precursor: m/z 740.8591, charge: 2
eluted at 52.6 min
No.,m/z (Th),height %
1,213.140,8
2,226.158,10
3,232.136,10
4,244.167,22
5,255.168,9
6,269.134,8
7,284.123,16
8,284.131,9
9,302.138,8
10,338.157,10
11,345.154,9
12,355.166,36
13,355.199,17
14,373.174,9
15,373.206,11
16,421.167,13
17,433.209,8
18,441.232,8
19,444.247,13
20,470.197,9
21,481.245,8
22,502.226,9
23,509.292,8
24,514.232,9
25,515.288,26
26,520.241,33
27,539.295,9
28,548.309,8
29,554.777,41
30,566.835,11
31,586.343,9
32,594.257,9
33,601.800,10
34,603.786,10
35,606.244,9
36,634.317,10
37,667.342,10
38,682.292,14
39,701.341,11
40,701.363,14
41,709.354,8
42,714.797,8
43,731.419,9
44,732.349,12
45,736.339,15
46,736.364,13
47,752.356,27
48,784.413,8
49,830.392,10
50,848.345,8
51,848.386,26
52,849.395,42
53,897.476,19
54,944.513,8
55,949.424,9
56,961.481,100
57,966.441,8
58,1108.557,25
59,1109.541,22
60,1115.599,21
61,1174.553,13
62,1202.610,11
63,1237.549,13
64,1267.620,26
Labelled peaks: 244.167 = y2 +PK | 373.206 = y3 +E | 444.247 = y4 +A | 515.288 = y5 +A | 701.363 = y6 +W | 848.386 = y7 +M[Oxidation] | 961.481 = y8 +L | 481.245 = y8(2+) | 1108.557 = y9 +F | 554.777 = y9(2+) | 302.138 = b3 +DVS | 373.174 = b4 +A | 520.241 = b5 +F | 966.441 = b8 +LM[Oxidation]W | 1237.549 = b11 +AAE | 355.199 = y3-18 | 830.392 = y7-18 | 284.123 = b3-18 | 355.166 = b4-18 | 502.226 = b5-18 | 732.349 = precursor-17(2+)
Peptide candidates:
1) DVSAFLM[Oxidation]WAAEPK	0.99
Mods: oxidation on M7
Chemical formula: C68H101N15O20S
Explained intensity: 47%
Cleavages seen: 9 of 12
Protein: Cytochrome c1 (CCNA_00507, A0A0H3C704)
Protein positions: 234-246
Taxon: Caulobacter vibrioides
Residues whose order the peaks leave open: D1-S3, P12-K13

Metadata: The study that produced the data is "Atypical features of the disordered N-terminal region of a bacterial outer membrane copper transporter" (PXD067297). Material from Caulobacter vibrioides NA1000 was analysed. Experimental condition: strain: NA1000; medium: PYE. The enzyme used for digestion was trypsin. Acquisition was done on timsTOF Pro.